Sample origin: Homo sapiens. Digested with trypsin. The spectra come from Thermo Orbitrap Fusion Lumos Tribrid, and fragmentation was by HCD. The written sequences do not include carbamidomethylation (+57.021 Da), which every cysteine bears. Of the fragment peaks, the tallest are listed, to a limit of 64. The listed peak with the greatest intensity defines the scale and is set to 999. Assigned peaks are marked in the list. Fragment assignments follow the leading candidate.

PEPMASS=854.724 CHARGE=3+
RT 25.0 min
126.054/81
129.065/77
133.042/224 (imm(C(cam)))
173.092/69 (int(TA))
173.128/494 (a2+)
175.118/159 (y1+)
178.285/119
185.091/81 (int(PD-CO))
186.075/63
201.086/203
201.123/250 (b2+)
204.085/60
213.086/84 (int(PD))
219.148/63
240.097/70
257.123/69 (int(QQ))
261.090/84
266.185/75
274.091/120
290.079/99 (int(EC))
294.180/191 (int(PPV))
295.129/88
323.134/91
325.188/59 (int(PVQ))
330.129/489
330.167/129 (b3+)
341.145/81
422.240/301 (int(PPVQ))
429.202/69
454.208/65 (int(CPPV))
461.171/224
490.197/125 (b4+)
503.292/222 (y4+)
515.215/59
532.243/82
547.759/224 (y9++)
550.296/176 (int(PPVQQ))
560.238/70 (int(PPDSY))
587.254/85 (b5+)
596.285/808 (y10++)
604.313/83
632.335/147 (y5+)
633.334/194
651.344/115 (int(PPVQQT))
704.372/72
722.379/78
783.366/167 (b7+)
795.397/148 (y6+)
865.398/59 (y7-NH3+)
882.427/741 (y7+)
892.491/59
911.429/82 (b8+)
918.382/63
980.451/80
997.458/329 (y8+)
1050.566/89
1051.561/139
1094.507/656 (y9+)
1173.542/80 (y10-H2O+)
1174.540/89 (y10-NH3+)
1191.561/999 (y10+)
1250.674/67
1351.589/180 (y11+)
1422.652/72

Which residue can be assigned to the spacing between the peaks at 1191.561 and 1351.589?
The difference is 160.028, which corresponds to cysteine (C) with carbamidomethylation, residue mass 160.031.

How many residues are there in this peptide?
Its length is 22 residues.

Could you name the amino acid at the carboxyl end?
R (arginine).

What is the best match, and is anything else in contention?
TVECPPVQQTACPPDSYETQVR [confident, 99%]

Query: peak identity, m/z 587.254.
m/z 587.254 = b5+; the first 5 residues (TVECP), charge 1+.

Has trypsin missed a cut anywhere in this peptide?
No missed cleavages.

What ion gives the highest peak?
The ion at m/z 1191.561 is y10+, corresponding to the last 10 residues (PPDSYETQVR), charge 1+.

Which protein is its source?
Cysteine-rich motor neuron 1 protein (CRIM1, Q9NZV1), residues 257 to 278.